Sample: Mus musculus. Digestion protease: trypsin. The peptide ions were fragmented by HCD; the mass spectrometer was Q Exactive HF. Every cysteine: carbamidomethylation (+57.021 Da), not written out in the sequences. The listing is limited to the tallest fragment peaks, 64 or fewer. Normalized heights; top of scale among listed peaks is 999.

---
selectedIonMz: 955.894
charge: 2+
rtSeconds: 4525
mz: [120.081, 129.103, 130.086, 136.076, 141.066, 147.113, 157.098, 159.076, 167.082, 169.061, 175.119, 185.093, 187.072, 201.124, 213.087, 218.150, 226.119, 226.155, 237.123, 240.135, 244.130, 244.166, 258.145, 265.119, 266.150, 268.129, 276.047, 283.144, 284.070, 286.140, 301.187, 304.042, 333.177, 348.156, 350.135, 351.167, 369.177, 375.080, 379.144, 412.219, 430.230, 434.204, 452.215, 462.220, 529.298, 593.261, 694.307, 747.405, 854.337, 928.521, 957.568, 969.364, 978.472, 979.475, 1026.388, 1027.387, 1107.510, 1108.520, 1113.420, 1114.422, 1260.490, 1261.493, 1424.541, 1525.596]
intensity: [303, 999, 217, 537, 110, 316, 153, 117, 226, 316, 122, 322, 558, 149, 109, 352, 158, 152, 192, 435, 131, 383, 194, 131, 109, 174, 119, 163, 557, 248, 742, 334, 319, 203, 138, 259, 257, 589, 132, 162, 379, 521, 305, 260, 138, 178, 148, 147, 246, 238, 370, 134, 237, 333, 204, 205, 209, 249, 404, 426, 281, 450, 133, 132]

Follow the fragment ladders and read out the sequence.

The precursor has m/z 955.894 and charge 2+, which gives a neutral mass of 1909.773 Da.

Series: y; read from: C-terminus; start: water plus a proton (19.018):
y1 147.113: +128.095 = K
y2 218.150: +71.037 = A
y3 333.177: +115.027 = D
y4 462.220: +129.043 = E
y5 593.261: +131.041 = M
y6 694.307: +101.046 = T
y7 854.337: +160.030 = C(+57.02)
y8 969.364: +115.027 = D
y9 1026.388: +57.024 = G
y10 1113.420: +87.032 = S
y11 1260.490: +147.070 = F
The last y ion falls 650.29 short of MH+, which corresponds to a stretch of undetermined residues

b ions: N-terminus first, starting mass one proton (1.007):
b 187.072: +186.065 = a gap that could be W, or A + D, or E + G
b 286.140: +99.068 = V

The complement of y 1260.490 lies 365.16 from b 286.140: a stretch of undetermined residues

Together the steps give {186.065}V{365.16}FSGDCTMEDAK, with each open stretch written as its mass.

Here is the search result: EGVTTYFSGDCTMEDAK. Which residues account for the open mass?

The gap of 186.065 is EG, calculated 186.064.
The gap of 365.16 is TTY, calculated 365.159.
Calculated mass 1909.771 Da; observed 1909.773 Da.

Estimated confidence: 99%
Fragment assignments:
m/z 147.113: y1
m/z 218.150: y2
m/z 333.177: y3
m/z 462.220: y4
m/z 593.261: y5
m/z 694.307: y6
m/z 854.337: y7
m/z 969.364: y8
m/z 1026.388: y9
m/z 1113.420: y10
m/z 1260.490: y11
m/z 187.072: b2
m/z 286.140: b3
m/z 129.103: y1-18
m/z 130.086: y1-17
m/z 201.124: y2-17
m/z 169.061: b2-18
m/z 268.129: b3-18
m/z 369.177: b4-18
m/z 159.076: a2
m/z 258.145: a3
m/z 120.081: imm F
m/z 136.076: imm Y
m/z 1027.387: y9 13C
m/z 1114.422: y10 13C